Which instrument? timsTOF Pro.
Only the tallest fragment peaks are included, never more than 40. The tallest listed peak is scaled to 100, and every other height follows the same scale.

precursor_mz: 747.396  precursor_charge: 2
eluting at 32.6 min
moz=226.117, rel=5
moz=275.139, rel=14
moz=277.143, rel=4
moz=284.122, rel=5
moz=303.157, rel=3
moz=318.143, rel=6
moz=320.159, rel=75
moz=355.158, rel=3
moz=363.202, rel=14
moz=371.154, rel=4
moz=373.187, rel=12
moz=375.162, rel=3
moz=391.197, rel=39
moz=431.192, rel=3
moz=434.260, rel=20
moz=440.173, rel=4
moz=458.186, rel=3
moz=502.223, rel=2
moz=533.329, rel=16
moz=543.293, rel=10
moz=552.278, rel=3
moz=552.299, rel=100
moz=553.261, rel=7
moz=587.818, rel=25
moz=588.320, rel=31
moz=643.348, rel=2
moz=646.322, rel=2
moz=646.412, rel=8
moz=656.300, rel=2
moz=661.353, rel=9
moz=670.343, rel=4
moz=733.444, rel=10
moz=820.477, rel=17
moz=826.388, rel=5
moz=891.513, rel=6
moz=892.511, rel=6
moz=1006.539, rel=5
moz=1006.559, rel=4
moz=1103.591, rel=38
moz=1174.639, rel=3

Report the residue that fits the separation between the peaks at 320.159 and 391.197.
The two peaks differ by 71.038; this matches alanine (A), residue mass 71.037.

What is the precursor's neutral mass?
Multiplying (m/z − 1.00728) by 2 gives a neutral mass of 1492.777 Da.

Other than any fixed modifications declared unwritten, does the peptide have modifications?
Modifications to report: none.

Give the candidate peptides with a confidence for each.
* TAFAPDASSIVSSIK (very strong)

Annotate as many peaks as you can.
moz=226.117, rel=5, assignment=n/a
moz=275.139, rel=14, assignment=n/a
moz=277.143, rel=4, assignment=n/a
moz=284.122, rel=5, assignment=APD internal
moz=303.157, rel=3, assignment=n/a
moz=318.143, rel=6, assignment=n/a
moz=320.159, rel=75, assignment=b3
moz=355.158, rel=3, assignment=APDA internal
moz=363.202, rel=14, assignment=a4
moz=371.154, rel=4, assignment=PDAS internal
moz=373.187, rel=12, assignment=b4-H2O
moz=375.162, rel=3, assignment=n/a
moz=391.197, rel=39, assignment=b4
moz=431.192, rel=3, assignment=FAPD internal
moz=434.260, rel=20, assignment=y4
moz=440.173, rel=4, assignment=n/a
moz=458.186, rel=3, assignment=PDASS internal
moz=502.223, rel=2, assignment=n/a
moz=533.329, rel=16, assignment=y5
moz=543.293, rel=10, assignment=y11-H2O^2
moz=552.278, rel=3, assignment=n/a
moz=552.299, rel=100, assignment=y11^2
moz=553.261, rel=7, assignment=n/a
moz=587.818, rel=25, assignment=y12^2
moz=588.320, rel=31, assignment=y12^2 isotope
moz=643.348, rel=2, assignment=n/a
moz=646.322, rel=2, assignment=n/a
moz=646.412, rel=8, assignment=y6
moz=656.300, rel=2, assignment=b7-H2O
moz=661.353, rel=9, assignment=y13^2
moz=670.343, rel=4, assignment=n/a
moz=733.444, rel=10, assignment=y7
moz=820.477, rel=17, assignment=y8
moz=826.388, rel=5, assignment=n/a
moz=891.513, rel=6, assignment=y9
moz=892.511, rel=6, assignment=y9 isotope
moz=1006.539, rel=5, assignment=y10
moz=1006.559, rel=4, assignment=n/a
moz=1103.591, rel=38, assignment=y11
moz=1174.639, rel=3, assignment=y12

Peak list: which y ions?
y4, y5, y6, y7, y8, y9, y10, y11, y12 and y13.

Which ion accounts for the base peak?
For m/z 552.299, the assignment is y11^2: the last 11 residues (PDASSIVSSIK), charge 2+.

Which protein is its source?
Alpha-1,4 glucan phosphorylase (LOC101506144, A0A1S2XHJ1, Cicer arietinum), residues 90 to 104.